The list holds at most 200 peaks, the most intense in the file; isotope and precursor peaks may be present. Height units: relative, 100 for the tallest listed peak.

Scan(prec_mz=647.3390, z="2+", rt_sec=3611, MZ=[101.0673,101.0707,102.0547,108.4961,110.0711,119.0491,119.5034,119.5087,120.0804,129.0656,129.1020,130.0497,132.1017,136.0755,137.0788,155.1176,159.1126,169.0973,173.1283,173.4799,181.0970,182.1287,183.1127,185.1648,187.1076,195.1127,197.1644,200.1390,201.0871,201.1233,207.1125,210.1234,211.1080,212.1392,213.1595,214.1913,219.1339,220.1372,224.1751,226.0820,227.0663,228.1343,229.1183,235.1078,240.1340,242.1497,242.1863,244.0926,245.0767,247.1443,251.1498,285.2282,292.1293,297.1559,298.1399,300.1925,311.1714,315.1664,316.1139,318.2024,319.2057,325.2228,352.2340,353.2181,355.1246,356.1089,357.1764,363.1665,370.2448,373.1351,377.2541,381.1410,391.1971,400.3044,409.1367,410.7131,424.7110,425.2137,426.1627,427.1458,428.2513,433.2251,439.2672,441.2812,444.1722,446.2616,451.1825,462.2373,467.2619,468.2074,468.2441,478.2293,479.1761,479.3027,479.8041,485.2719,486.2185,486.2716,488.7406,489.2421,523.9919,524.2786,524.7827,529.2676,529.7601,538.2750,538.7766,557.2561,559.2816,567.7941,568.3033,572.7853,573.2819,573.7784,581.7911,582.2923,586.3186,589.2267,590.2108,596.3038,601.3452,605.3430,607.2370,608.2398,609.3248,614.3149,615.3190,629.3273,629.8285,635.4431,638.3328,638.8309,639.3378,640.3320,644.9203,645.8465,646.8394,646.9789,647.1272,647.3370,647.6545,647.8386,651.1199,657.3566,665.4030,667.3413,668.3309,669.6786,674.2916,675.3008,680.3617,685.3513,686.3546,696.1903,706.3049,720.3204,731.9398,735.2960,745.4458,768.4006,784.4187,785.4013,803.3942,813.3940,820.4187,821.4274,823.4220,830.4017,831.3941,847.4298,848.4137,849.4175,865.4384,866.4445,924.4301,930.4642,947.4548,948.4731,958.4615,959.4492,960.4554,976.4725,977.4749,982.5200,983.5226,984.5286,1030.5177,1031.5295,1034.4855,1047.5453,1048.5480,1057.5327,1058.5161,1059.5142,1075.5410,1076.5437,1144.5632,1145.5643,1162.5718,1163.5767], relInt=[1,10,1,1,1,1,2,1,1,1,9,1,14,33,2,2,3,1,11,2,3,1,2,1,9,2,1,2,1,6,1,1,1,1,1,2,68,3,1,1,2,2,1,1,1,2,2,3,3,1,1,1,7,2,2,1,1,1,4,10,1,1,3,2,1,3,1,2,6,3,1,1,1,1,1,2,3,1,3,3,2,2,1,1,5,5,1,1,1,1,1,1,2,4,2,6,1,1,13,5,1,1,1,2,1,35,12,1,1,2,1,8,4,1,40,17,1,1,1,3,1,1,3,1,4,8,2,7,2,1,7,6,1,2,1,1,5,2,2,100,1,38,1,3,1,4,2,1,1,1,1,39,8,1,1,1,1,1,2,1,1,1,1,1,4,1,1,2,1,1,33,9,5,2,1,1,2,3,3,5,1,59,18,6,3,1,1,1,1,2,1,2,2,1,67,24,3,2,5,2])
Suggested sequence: KLQDEAYQVSL, almost certain
Mods: none
Molecular formula: C57H92N14O20
Calculated mass: 1292.6612 Da
Mass error: +1.7 ppm
Share of listed intensity explained: 84%
Species: Homo sapiens
Observed mass: 1292.663 Da
Order taken from the database: K1-L2
Marked peaks: 101.0707 [imm(Q)]; 102.0547 [imm(E)]; 132.1017 [y_1]; 136.0755 [imm(Y)]; 137.0788 [imm(Y) M+1]; 159.1126 [int VS-CO]; 169.0973 [int VS-H2O]; 187.1076 [int VS]; 200.1390 [int QV-CO]; 201.0871 [int EA]; 201.1233 [y_2-H2O]; 207.1125 [int AY-CO]; 214.1913 [a_2]; 219.1339 [y_2]; 220.1372 [y_2 M+1]; 224.1751 [b_2-H2O]; 227.0663 [int DE-H2O]; 228.1343 [int QV]; 235.1078 [int AY]; 242.1497 [int LQ]; 242.1863 [b_2]; 244.0926 [int QD]; 245.0767 [int DE]; 292.1293 [int YQ]; 297.1559 [int QVS-H2O]; 300.1925 [y_3-H2O]; 315.1664 [int QVS]; 316.1139 [int DEA]; 318.2024 [y_3]; 319.2057 [y_3 M+1]; 352.2340 [b_3-H2O]; 353.2181 [b_3-NH3]; 355.1246 [int QDE-H2O]; 357.1764 [int LQD]; 363.1665 [int AYQ]; 370.2448 [b_3]; 373.1351 [int QDE]; 391.1971 [int YQV]; 424.7110 [b_7²⁺]; 425.2137 [b_7²⁺ M+1]; 428.2513 [y_4-H2O]; 444.1722 [int QDEA]; 446.2616 [y_4]; 462.2373 [int AYQV]; 467.2619 [b_4-H2O]; 468.2441 [b_4-NH3]; 478.2293 [int YQVS]; 479.1761 [int DEAY]; 485.2719 [b_4]; 486.2185 [int LQDE]; 486.2716 [b_4 M+1]; 488.7406 [b_8²⁺]; 489.2421 [b_8²⁺ M+1]; 529.2676 [b_9-H2O²⁺]; 529.7601 [b_9-NH3²⁺]; 538.2750 [b_9²⁺]; 538.7766 [b_9²⁺ M+1]; 572.7853 [b_10-H2O²⁺]; 573.2819 [b_10-H2O²⁺ M+1]; 573.7784 [b_10-H2O²⁺ M+2]; 581.7911 [b_10²⁺]; 582.2923 [b_10²⁺ M+1]; 586.3186 [a_5]; 596.3038 [b_5-H2O]; 609.3248 [y_5]; 614.3149 [b_5]; 615.3190 [b_5 M+1]; 638.3328 [p-H2O²⁺]; 638.8309 [p-H2O²⁺ M+1]; 639.3378 [p-H2O²⁺ M+2]; 647.3370 [p²⁺]; 647.8386 [p²⁺ M+1]; 657.3566 [a_6]; 667.3413 [b_6-H2O]; 668.3309 [b_6-NH3]; 680.3617 [y_6]; 685.3513 [b_6]; 686.3546 [b_6 M+1]; 820.4187 [a_7]; 821.4274 [a_7 M+1]; 830.4017 [b_7-H2O]; 831.3941 [b_7-NH3]; 848.4137 [b_7]; 849.4175 [b_7 M+1]; 924.4301 [y_8]; 948.4731 [a_8]; 958.4615 [b_8-H2O]; 959.4492 [b_8-NH3]; 960.4554 [b_8-NH3 M+1]; 976.4725 [b_8]; 977.4749 [b_8 M+1]; 1034.4855 [y_9-H2O]; 1047.5453 [a_9]; 1048.5480 [a_9 M+1]; 1057.5327 [b_9-H2O]; 1058.5161 [b_9-NH3]; 1059.5142 [b_9-NH3 M+1]; 1075.5410 [b_9]; 1076.5437 [b_9 M+1]; 1144.5632 [b_10-H2O]; 1145.5643 [b_10-H2O M+1]; 1162.5718 [b_10]; 1163.5767 [b_10 M+1]

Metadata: Species of origin: Homo sapiens. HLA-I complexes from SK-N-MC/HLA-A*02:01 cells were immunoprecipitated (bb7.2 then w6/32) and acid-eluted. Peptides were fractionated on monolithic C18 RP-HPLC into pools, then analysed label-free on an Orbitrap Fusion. The sample: run type: fraction series; strain: SK-N-MC expressing HLA-A*02:01; material: cells; health: Ewing sarcoma; treatment: interferon gamma; dose: 100 IU/mL; time: 24 h; extract: HLA class I peptides (bb7.2 immunoprecipitation); fraction: 9. Was there a digestion step? No, the peptides were measured without protease treatment. Precursors were fragmented using HCD; instrument: Orbitrap Fusion.